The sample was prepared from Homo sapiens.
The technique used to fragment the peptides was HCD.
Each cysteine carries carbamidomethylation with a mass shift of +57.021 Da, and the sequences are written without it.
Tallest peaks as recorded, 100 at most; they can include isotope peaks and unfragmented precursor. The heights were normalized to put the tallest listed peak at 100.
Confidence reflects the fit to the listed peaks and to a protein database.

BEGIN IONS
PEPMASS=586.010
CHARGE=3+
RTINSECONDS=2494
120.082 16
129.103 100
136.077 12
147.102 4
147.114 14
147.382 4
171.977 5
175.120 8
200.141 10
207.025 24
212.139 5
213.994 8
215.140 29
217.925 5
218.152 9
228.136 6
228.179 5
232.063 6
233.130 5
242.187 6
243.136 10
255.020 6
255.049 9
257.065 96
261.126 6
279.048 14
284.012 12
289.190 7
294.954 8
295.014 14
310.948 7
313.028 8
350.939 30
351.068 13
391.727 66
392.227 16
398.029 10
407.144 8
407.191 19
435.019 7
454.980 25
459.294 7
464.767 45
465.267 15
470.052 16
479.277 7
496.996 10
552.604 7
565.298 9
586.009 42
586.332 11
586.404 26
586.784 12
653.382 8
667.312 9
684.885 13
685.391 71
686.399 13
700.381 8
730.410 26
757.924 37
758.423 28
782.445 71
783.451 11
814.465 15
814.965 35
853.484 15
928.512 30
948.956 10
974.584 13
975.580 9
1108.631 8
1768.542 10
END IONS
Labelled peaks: 147.114: y1, 218.152: y2, 289.190: y3, 459.294: y5, 685.391: y7, 782.445: y8, 391.727: y8^2+, 853.484: y9, 757.924: y15^2+, 814.465: y16^2+, 242.187: b2, 684.885: b13^2+, 129.103: y1-H2O, 200.141: y2-H2O, 479.277: b9-NH3^2+, 586.009: prec^3+, 565.298: internal PPEAVA, 120.082: F immonium, 392.227: y8^2+ isotope, 686.399: y7 isotope, 758.423: y15^2+ isotope, 783.451: y8 isotope
Candidates, best first:
1) KLSLAKFDAPPEAVAAK: 0.99
Mods: none; Theoretical neutral mass: 1754.9931 Da; Intensity explained: 44%; Species: Homo sapiens; Measured neutral mass: 1755.008 Da; Order not shown by the fragments: S3-D8, P11-E12